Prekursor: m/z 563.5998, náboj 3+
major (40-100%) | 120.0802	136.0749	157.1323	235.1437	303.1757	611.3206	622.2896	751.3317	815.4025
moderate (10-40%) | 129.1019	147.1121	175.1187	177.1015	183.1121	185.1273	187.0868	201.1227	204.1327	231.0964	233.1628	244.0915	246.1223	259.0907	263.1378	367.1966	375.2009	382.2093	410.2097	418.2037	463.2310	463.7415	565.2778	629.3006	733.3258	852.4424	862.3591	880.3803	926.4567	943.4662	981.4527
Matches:
1. VYFLNATEEGFDQR (near certain, 99%)
Modified residues: none
Explained intensity: 59%
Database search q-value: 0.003
Neutral mass: 1687.778 Da
Marked peaks: 175.12 = y1; 303.18 = y2; 418.20 = y3; 565.28 = y4; 622.29 = y5; 751.33 = y6; 880.38 = y7; 263.14 = b2; 410.21 = b3; 733.33 = y6-H2O; 862.36 = y7-H2O; 235.14 = a2; 382.21 = a3; 231.10 = internal TE; 244.09 = internal DQ; 259.09 = internal EE; 375.20 = internal FLN; 120.08 = immonium F; 136.07 = immonium Y

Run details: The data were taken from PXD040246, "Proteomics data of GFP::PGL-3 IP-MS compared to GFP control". Sample species: Caenorhabditis elegans. enzyme=trypsin. Instrument: Orbitrap Exploris 480; fragmentation: HCD.